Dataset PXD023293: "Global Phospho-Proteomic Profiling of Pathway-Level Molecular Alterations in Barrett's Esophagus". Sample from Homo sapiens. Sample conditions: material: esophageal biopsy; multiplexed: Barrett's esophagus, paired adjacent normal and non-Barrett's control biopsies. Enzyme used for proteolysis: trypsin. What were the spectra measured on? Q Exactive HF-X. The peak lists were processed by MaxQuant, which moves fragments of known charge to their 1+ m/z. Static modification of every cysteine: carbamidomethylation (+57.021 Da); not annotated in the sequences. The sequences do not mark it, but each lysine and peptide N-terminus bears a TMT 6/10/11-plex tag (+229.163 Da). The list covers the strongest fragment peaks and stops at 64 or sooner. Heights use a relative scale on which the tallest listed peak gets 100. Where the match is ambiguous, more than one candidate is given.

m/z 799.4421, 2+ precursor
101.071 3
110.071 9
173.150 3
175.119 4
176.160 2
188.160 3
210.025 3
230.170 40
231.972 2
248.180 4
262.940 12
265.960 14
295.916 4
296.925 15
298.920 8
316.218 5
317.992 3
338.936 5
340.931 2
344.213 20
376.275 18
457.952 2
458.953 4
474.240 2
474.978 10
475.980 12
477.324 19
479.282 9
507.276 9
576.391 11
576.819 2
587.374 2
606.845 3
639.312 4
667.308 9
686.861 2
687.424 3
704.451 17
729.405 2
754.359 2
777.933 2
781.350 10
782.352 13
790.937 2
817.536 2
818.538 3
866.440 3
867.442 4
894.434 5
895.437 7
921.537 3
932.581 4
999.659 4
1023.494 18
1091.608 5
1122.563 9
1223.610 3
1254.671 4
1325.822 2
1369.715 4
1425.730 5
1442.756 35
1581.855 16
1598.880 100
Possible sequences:
1. NYCNIQVTK 99%
Mods: only the fixed ones
Molecular formula: C64[13C]8H118N16[15N]2O20S
Theoretical neutral mass: 1596.8700 Da
Precursor error: -0.2 ppm
Intensity explained: 35%
Organism: Homo sapiens
Stretches of unproven order: none
Fragment ions:
whole tag	230.170
b1	344.213
y2	477.324
y1	376.275
y4	704.451
y3	576.391
b4	781.350
b3	667.308
b2	507.276
a2	479.282
b5	894.434
y7	1091.608
a1	316.218
a3	639.312
y8	1254.671
a5	866.440
y4-NH3	687.424
imm. Q	101.071
y5	817.536